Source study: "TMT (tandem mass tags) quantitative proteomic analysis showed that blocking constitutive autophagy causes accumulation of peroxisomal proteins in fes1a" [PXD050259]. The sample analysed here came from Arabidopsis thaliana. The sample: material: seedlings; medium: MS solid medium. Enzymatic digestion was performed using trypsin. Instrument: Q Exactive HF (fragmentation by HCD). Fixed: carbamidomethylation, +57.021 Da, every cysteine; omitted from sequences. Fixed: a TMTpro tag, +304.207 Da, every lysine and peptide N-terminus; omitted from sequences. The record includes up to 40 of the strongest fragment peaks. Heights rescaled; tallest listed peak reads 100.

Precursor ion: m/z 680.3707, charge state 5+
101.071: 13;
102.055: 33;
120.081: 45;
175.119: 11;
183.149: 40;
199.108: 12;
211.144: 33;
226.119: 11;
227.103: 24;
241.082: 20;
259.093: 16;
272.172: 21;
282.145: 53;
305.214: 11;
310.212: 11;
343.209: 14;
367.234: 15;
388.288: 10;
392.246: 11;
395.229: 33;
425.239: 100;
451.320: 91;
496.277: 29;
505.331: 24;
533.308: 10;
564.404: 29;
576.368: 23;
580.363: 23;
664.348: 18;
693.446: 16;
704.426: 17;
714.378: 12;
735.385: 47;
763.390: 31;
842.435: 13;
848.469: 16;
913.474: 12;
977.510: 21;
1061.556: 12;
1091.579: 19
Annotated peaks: 101.071 is imm. Q | 102.055 is imm. E | 305.214 is cleaved tag | 392.246 is b1 | 451.320 is y1 | 505.331 is b2 | 533.308 is int. PPIPQ | 564.404 is y2 | 576.368 is b3 | 693.446 is y3 | 704.426 is b4
Candidate: SLAQEEEPPIPQPVQVGEITEEELK (very likely)
Theoretical neutral mass: 3396.8161 Da
Cleavages seen: 7 of 24
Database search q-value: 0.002